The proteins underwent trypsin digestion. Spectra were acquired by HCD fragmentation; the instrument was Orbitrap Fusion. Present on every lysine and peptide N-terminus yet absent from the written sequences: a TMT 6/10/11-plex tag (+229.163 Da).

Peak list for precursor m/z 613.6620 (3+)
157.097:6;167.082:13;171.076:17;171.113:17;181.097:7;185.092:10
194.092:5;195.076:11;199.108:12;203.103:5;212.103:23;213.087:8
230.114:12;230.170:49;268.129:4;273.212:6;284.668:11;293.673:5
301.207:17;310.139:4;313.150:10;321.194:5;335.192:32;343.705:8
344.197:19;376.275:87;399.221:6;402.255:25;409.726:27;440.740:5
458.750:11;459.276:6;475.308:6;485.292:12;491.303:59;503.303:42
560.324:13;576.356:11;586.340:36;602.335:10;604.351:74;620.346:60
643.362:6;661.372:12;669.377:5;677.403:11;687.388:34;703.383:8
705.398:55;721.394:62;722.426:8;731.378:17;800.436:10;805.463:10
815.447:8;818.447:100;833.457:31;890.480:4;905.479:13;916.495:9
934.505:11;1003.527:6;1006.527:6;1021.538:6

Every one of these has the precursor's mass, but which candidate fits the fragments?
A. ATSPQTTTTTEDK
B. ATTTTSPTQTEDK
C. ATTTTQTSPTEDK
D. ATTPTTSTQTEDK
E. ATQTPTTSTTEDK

C. Matched fragment ions of the b and y series: 9 for A, 9 for B, 16 for C, 7 for D and 6 for E.

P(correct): 99%
Peak assignments: y5 (818.447) | y1 (376.275) | b4 (604.351) | y4 (721.394) | y3 (620.346) | y2 (491.303) | b5 (705.398) | whole tag (230.170) | b3 (503.303) | b4-H2O (586.340) | b5-H2O (687.388) | b6 (833.457) | y5++ (409.726) | b2 (402.255) | internal TQ-H2O (212.103) | internal PT-CO (171.113) | b1 (301.207) | y6 (905.479) | internal SP-H2O (167.082) | internal TQ (230.114) | internal PT (199.108) | b3-H2O (485.292) | b7 (934.505) | a5 (677.403) | a4 (576.356) | internal SP (185.092) | y5-H2O (800.436) | a6 (805.463) | y3-H2O (602.335) | b7-H2O (916.495) | b6-H2O (815.447) | y4-H2O (703.383) | internal PT-H2O (181.097) | internal SP-CO (157.097) | y7 (1006.527) | b8 (1021.538) | a3 (475.308) | a1 (273.212) | b8-H2O (1003.527) | internal TT (203.103)